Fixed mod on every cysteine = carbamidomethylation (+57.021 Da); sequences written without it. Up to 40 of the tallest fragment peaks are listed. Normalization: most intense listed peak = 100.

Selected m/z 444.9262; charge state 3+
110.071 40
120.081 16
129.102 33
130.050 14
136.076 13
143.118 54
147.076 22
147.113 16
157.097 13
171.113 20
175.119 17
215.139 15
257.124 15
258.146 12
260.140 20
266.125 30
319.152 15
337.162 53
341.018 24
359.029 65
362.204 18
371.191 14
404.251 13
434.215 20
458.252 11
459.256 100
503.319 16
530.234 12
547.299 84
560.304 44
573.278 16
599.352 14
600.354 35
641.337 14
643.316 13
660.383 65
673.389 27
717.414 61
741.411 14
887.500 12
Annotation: 147.113 (y1 +K) | 362.204 (y3 +SQ) | 459.256 (y4 +P) | 560.304 (y5 +T) | 673.389 (y6 +L) | 266.125 (b2 +HQ) | 337.162 (b3 +A) | 434.215 (b4 +P) | 547.299 (b5 +I) | 660.383 (b6 +L) | 129.102 (y1-H2O) | 258.146 (y2-NH3) | 319.152 (b3-H2O) | 215.139 (int(LT)) | 110.071 (immonium H)
Top candidate: HQAPILLTPSQK (secure, 99%)
Molecular formula: C60H101N17O17
Theoretical neutral mass: 1331.7561 Da
Intensity explained: 52%
Precursor neutral mass: 1331.757 Da
Order not fixed by the main ion series: H1-Q2, S10-Q11

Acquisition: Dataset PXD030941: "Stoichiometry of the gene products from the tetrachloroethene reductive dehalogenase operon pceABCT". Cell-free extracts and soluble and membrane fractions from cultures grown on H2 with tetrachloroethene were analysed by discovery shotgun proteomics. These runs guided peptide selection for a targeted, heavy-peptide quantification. Proteins were proteolysed with trypsin. Acquired on Orbitrap Exploris 480.